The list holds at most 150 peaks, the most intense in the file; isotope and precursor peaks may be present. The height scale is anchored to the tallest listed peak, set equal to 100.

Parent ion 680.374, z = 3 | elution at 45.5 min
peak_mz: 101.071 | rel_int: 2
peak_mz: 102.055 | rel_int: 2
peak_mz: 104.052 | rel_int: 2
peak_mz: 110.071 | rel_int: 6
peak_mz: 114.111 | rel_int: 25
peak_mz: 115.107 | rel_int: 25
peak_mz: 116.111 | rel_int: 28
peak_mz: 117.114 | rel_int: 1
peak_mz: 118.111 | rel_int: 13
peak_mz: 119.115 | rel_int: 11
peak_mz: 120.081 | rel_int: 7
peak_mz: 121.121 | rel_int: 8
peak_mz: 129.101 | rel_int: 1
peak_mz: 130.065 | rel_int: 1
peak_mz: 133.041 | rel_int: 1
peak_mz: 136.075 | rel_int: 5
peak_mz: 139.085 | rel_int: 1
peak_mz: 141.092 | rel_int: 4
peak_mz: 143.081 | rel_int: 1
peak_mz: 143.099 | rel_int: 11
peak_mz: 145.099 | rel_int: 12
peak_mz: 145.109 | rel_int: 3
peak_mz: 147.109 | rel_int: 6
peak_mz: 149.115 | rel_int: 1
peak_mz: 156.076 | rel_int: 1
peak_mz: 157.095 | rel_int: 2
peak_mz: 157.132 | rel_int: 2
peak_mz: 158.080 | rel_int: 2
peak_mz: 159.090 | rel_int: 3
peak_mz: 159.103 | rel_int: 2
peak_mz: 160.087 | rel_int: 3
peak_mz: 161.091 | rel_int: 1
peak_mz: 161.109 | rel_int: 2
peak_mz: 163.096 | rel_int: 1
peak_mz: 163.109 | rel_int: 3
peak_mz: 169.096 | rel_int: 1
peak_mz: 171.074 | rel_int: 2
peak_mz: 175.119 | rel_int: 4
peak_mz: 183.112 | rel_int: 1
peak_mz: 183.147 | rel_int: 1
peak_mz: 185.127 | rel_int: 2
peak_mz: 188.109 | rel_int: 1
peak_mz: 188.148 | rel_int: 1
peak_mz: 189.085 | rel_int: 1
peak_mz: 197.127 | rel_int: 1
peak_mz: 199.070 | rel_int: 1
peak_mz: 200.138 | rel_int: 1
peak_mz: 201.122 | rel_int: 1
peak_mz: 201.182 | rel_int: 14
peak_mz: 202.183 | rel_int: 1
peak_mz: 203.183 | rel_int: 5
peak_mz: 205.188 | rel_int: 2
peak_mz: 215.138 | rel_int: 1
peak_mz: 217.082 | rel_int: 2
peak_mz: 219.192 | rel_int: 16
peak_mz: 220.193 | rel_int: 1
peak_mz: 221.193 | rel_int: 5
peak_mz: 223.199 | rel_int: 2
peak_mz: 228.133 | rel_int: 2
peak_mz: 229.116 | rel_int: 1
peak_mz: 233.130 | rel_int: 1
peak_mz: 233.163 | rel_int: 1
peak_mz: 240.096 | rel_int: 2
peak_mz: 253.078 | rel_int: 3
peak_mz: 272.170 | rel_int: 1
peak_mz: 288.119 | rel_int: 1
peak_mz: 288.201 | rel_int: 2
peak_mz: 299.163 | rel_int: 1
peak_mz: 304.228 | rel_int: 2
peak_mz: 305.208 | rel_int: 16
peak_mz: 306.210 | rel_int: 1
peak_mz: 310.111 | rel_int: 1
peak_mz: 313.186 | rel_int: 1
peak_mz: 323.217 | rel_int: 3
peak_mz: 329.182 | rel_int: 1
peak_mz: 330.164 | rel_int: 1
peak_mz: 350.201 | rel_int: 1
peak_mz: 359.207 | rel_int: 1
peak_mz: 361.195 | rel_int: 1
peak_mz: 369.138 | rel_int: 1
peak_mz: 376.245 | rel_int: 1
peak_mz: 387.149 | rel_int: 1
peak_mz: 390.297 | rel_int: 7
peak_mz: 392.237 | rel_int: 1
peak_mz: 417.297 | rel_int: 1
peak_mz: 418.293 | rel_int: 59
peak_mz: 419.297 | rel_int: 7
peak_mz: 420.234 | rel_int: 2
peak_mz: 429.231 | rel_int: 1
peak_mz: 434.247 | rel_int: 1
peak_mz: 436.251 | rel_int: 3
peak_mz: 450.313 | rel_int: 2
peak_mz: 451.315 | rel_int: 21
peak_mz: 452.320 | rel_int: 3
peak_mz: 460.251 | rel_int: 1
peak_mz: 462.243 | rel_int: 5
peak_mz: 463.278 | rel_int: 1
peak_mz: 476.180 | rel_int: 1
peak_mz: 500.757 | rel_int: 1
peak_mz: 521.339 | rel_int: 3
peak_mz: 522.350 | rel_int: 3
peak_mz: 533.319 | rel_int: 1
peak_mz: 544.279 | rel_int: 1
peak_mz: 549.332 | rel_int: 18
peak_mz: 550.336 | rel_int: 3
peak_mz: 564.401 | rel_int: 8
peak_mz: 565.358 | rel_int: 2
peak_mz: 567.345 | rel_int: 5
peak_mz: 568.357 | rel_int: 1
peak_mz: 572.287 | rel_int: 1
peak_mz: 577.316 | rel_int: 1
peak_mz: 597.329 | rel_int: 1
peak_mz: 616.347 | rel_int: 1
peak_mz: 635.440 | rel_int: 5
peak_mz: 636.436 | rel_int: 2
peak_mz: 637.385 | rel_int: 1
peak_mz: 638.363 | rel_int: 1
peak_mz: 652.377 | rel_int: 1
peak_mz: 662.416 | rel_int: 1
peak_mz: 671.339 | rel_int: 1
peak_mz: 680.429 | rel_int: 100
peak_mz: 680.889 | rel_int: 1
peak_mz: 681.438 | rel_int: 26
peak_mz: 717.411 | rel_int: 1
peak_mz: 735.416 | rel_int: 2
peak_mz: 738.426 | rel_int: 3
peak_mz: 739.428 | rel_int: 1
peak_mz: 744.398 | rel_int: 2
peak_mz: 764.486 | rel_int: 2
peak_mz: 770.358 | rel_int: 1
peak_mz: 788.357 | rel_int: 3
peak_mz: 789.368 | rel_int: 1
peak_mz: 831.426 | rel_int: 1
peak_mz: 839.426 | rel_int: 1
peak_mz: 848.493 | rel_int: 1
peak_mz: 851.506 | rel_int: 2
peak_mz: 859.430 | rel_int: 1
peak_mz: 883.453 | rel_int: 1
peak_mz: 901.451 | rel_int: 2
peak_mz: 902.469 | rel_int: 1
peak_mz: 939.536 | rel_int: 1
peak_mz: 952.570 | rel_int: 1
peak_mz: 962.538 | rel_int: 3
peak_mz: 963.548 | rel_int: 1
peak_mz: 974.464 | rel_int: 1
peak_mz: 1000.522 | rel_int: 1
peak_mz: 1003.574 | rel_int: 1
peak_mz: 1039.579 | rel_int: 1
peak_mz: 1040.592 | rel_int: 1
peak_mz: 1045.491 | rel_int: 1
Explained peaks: 101.071 -> imm(Q), 102.055 -> imm(E), 114.111 -> reporter, 115.107 -> reporter, 116.111 -> reporter, 117.114 -> reporter, 118.111 -> reporter, 119.115 -> reporter, 121.121 -> reporter, 133.041 -> imm(C(cam)), 157.132 -> a2, 185.127 -> b2, 313.186 -> b3, 451.315 -> y1, 452.320 -> y1 M+1, 564.401 -> y2, 572.287 -> b5, 635.440 -> y3, 764.486 -> y4, 770.358 -> b7-H2O, 788.357 -> b7, 851.506 -> y5, 901.451 -> b8, 952.570 -> y6, 1000.522 -> b9, 1039.579 -> y7
Call: IAQC(+57.02)VTDLVSTSEALK(+304.21)
Reliability: high
Close rivals: none in contention
PTMs: carbamidomethylation on C4 and an iTRAQ 8-plex tag on K16
Bonds covered: 12 of 15
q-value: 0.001
Protein: I/LWEQ domain-containing protein (C7M84_017129, A0A423SL96)
Organism: Penaeus vannamei
Neutral mass: 2038.100 Da
Stretches of unproven order: I1-A2, C4-V5, T6-D7

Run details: Taxon: Penaeus vannamei. Recorded for this sample: material: hepatopancreas; treatment: white spot syndrome virus infection; time: 12 h post infection. Peptides were produced with trypsin as the protease. The data come from Q Exactive HF.